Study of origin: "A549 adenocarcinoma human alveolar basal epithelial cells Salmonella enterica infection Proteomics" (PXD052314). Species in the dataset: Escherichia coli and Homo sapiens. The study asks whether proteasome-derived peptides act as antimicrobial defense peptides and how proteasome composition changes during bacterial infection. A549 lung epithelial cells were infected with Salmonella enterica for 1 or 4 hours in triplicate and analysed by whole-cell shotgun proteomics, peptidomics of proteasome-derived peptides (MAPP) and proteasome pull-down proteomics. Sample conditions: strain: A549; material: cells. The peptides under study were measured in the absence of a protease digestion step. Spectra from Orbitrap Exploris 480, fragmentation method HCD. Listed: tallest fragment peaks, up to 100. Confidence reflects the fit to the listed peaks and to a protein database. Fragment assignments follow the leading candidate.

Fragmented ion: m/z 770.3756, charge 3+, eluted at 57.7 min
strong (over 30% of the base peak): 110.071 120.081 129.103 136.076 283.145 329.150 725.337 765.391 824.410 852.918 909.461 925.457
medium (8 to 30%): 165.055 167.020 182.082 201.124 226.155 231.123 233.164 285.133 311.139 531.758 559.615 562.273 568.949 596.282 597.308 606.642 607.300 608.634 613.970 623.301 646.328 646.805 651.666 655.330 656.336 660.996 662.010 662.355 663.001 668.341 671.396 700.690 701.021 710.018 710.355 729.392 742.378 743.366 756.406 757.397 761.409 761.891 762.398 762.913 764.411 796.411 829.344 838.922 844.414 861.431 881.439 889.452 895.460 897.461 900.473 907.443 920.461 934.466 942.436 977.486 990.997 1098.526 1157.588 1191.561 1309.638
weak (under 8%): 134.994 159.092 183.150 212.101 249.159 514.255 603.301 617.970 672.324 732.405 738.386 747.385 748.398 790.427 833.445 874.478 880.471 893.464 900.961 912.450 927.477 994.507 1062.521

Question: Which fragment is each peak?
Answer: 182.08 y1 +Y, 329.15 y2 +F, 743.37 y11^2, 562.27 b5, 725.34 b6 +Y, 824.41 b7 +V, 925.46 b8 +T, 1062.52 b9 +H, 531.76 b9^2, 1191.56 b10 +E, 596.28 b10^2, 646.81 b11^2 +T, 852.92 b14^2 +KHF, 909.46 b15^2 +I, 991.00 b16^2 +Y, 311.14 y2-H2O, 907.44 b8-H2O, 844.41 b14-NH3^2, 900.96 b15-NH3^2, 796.41 a7, 897.46 a8, 110.07 immonium H, 120.08 immonium F, 136.08 immonium Y

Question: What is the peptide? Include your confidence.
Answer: RNFGSYVTHETKHFIYFY
Estimated probability: 0.99

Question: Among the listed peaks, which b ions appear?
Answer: b5, b6, b7, b8, b9, b10, b11, b14, b15 and b16.

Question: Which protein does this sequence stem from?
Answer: Dynein light chain 1, cytoplasmic (DYNLL1, P63167, Homo sapiens), residues 60 to 77; number of other genes with the same peptide: 1.

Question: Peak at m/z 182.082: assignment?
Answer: What appears at m/z 182.082 is y1, namely the last residue (Y), charge 1+.

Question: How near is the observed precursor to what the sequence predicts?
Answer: Theoretical m/z 770.3761; mass error -0.7 ppm.